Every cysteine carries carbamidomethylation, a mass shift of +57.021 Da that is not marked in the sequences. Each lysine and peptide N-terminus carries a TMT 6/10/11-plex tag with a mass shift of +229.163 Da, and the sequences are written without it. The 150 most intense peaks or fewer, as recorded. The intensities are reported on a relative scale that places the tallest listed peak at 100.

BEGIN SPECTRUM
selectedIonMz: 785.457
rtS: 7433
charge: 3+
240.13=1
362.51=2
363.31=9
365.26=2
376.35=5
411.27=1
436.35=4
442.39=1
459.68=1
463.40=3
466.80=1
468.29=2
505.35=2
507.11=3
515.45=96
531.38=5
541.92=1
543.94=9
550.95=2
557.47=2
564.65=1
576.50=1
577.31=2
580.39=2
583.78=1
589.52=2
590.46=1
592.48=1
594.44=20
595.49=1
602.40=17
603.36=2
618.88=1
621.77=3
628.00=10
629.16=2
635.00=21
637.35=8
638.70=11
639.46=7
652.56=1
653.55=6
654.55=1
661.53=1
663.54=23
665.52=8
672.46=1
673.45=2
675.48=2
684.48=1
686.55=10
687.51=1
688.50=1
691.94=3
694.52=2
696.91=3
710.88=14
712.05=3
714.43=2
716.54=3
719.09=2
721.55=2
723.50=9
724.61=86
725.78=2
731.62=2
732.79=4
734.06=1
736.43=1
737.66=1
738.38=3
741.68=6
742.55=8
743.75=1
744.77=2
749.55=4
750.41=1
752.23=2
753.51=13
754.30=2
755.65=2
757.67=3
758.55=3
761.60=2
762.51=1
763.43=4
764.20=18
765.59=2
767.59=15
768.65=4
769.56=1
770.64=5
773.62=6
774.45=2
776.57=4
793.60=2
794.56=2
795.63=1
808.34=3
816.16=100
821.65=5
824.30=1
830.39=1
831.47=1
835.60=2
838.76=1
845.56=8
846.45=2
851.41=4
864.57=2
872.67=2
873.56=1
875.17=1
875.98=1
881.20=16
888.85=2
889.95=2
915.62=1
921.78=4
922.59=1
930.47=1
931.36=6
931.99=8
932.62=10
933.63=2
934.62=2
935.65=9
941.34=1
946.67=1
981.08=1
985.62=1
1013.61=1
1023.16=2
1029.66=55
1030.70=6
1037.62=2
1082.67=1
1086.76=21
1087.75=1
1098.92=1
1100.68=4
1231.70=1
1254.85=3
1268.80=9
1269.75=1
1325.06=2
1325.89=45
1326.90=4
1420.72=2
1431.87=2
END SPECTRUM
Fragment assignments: 594.44: y6, 665.52: y7 +A, 835.60: y9 +AV, 932.62: y10 +P, 1029.66: y11 +P, 515.45: y11 2+, 1100.68: y12 +A, 1268.80: y14 +PA, 635.00: y14 2+, 767.59: y17 2+ +PPA, 816.16: y18 2+ +P, 653.55: b5, 724.61: b6 +A, 821.65: b7 +P, 1086.76: b10 +PPA, 543.94: b10 2+, 1254.85: b12 +PA, 628.00: b12 2+, 1325.89: b13 +A, 663.54: b13 2+, 845.56: b17 2+, 881.20: b18 2+ +A, 793.60: a7, 595.49: y6 iso1, 654.55: b5 iso1, 725.78: b6 iso1, 933.63: y10 iso1, 1030.70: y11 iso1, 1087.75: b10 iso1, 1269.75: y14 iso1, 1326.90: b13 iso1
Hits:
- AAPLAAPPPAPAAPPAVAPPAGPR [99%]
Modified residues: only the fixed ones | Explained intensity: 62% | Protein match: Sterile alpha motif domain-containing protein 1 (SAMD1, Q6SPF0) | Residues: 174-197 | Species: Homo sapiens | Observed mass: 2353.349 Da | Order taken from the database: A1-A5, P8-A10, P11-A12, A16-V17, P19-R24

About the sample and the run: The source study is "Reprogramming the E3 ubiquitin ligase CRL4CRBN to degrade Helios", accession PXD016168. The sample under study is from Homo sapiens. Experimental condition: run type: fraction series; strain: Jurkat; material: cells; health: T-cell acute lymphoblastic leukemia cell line; time: 4 hours; tmt channels: vehicle (DMSO) x3, ALV1 1 µM, ALV2 1 µM; fraction: 18. Digestion protease: trypsin. The instrument in this experiment was Orbitrap Fusion Lumos; ions were fragmented by CID. Fragment tolerance: 0.5 m/z.